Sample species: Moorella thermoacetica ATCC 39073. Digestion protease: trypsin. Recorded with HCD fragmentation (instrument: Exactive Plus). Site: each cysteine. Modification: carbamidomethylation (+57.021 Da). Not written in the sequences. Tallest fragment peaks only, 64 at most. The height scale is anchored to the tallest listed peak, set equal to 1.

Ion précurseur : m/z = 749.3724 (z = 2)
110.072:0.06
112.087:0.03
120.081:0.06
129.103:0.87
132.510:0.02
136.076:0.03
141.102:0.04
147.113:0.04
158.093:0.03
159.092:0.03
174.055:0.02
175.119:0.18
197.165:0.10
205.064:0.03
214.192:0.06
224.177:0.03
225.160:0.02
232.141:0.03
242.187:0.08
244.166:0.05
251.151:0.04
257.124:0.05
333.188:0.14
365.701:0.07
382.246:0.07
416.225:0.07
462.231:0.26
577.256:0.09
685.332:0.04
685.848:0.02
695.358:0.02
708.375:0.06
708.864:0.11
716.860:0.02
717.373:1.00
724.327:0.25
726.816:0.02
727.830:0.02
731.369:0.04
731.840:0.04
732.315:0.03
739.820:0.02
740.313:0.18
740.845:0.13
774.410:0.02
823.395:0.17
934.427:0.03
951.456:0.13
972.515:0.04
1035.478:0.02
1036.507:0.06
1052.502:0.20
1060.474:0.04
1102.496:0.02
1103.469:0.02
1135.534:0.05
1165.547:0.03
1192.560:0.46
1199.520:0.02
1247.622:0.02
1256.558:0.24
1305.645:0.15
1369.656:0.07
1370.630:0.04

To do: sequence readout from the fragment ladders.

From precursor m/z 749.3724 and charge 2+, the neutral mass comes to 1496.730 Da.

Here is the y series, read from the C-terminus and starting from water plus a proton (19.018):
y1 175.119: +156.101 = R
y2 232.141: +57.022 = G
y3 333.188: +101.047 = T
y4 462.231: +129.043 = E
y5 577.256: +115.025 = D
y6 724.327: +147.071 = F
y7 823.395: +99.068 = V
y8 951.456: +128.061 = Q
y9 1052.502: +101.046 = T
y10 1199.520: +147.018 = M(+15.99)
y11 1256.558: +57.038 = G
y12 1369.656: +113.098 = L/I
How far from the last y ion to MH+? 128.08 = K

b fragments, read from the N-terminus, starting with one proton (1.007):
b2 242.187: +241.180 = a mass that would fit K + L/I
b(n) 774.410: +532.223 = residues left unassigned
b(n) 1036.507: +262.097 = a mass that would fit D + F, or M + M
b(n) 1165.547: +129.040 = E
From the last b ion up to MH+ less water: 314.18 = a mass that would fit K + W

The peptide matched here is KIGM[+15.9949]TQVFDETGR; its mass is calculated as 1496.729 Da. Telling L from I takes more than these masses.

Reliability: high
Explained peaks: 112.087 = Imm-R-NH3; 120.081 = Imm-F; 158.093 = y1-NH3; 175.119 = y1; 214.192 = a2; 224.177 = b2-H2O; 225.160 = b2-NH3; 232.141 = y2; 242.187 = b2; 333.188 = y3; 382.246 = b4-CH4SO; 462.231 = y4; 577.256 = y5; 685.332 = y12(2+); 717.373 = prec-CH4SO(2+); 724.327 = y6; 774.410 = b7; 823.395 = y7; 934.427 = y8-NH3; 951.456 = y8; 972.515 = b9-CH4SO; 1035.478 = y9-NH3; 1036.507 = b9; 1052.502 = y9; 1135.534 = y10-CH4SO; 1165.547 = b10; 1192.560 = y11-CH4SO; 1199.520 = y10; 1256.558 = y11; 1305.645 = y12-CH4SO; 1369.656 = y12